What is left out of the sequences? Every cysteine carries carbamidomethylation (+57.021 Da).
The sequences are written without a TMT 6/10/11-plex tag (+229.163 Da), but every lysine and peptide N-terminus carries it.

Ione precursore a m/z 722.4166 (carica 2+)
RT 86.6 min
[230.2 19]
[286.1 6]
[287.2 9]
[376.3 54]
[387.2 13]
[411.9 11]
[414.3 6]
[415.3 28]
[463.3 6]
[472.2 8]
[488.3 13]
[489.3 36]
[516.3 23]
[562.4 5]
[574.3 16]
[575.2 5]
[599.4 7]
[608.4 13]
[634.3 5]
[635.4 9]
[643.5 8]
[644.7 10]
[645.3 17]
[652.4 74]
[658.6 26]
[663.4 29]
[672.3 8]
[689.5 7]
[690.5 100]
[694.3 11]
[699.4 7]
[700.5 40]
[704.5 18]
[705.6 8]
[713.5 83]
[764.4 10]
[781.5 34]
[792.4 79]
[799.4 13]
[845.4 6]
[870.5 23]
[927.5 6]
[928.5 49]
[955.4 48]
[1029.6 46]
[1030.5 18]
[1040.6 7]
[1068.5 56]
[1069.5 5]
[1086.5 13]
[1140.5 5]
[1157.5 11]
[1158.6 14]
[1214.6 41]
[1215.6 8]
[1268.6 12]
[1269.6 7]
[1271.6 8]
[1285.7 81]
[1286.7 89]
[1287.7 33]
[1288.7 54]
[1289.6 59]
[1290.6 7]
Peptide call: GQTFEYLK
Match probability: 0.99
Monoisotopic mass: 1442.8175 Da | Share of listed intensity explained: 48% | Bond coverage: 7 of 7 | Source protein: VIP36-like protein (LMAN2L, Q9H0V9) | Residues: 45-52 | Organism: Homo sapiens | Precursor neutral mass: 1442.819 Da | Termini: one end was not made by the enzyme | Stretches of unproven order: none
Fragment ions:
713.5,parent-H2O^2
792.4,b5
652.4,y3
1068.5,b7
376.3,y1
928.5,y5
955.4,b6
1029.6,y6
489.3,y2
781.5,y4
663.4,b4
415.3,b2
516.3,b3
1030.5,y6 iso1
645.3,b4-H2O
387.2,a2
488.3,a3
1157.5,y7
764.4,y4-NH3 or a5
287.2,b1
635.4,y3-NH3 or a4
1040.6,a7
927.5,a6
1069.5,b7 iso1
1140.5,y7-NH3
634.3,y3-H2O

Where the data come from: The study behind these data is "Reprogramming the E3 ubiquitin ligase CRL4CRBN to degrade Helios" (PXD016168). Taxon: Homo sapiens. Recorded for this sample: run type: fraction series; strain: Jurkat; material: cells; health: T-cell acute lymphoblastic leukemia cell line; time: 4 hours; tmt channels: vehicle (DMSO) x3, ALV1 1 µM, ALV2 1 µM; fraction: 5. The protease here was trypsin. Instrument: Orbitrap Fusion Lumos; fragmentation: CID. Expect fragment mass errors of up to 0.5 m/z.